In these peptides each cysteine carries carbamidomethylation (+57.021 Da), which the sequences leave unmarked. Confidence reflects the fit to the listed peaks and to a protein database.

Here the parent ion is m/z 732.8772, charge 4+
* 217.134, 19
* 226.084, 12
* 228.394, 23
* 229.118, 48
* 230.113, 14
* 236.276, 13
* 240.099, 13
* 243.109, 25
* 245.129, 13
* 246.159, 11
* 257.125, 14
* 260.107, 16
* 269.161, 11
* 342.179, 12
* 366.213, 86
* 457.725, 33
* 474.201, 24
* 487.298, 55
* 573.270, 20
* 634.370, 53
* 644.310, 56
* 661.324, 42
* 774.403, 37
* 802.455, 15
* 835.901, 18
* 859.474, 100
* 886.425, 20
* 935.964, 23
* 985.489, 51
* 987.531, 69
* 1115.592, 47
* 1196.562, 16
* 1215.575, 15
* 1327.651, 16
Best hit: VGGMEVAVNGATQLINQMQQGAPFAAVAR [90%]
PTMs: none
Chemical formula: C125H206N38O39S2
Monoisotopic mass: 2927.4746 Da
Share of listed intensity explained: 75%
Bond coverage: 13 of 28
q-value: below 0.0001
From protein: Parvulin-like PPIase (CCNA_01759, A0A0H3C8Y4)
Organism: Caulobacter vibrioides
Observed mass: 2927.480 Da
Order not fixed by the main ion series: V1-E5, V8-A11, T12-L14, I15-M18, A25-V27, A28-R29
Fragment assignments: 859.474 is y9; 366.213 is y7++; 987.531 is y10; 644.310 is b7; 487.298 is y5; 634.370 is y6; 985.489 is b11; 229.118 is int EV; 1115.592 is y11; 243.109 is int NQ; 474.201 is b5; 573.270 is b6; 217.134 is int PF-CO; 1327.651 is b14; 1196.562 is b13-H2O; 260.107 is int QM; 802.455 is y8; 257.125 is int QQ; 230.113 is int TQ; 245.129 is int PF; 342.179 is int AVNG; 246.159 is y2

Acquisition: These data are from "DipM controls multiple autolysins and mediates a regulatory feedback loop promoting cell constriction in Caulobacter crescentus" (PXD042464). Sampled organism(s): Caulobacter vibrioides. The sample was digested using trypsin. Spectra were recorded on Q Exactive Plus using HCD fragmentation.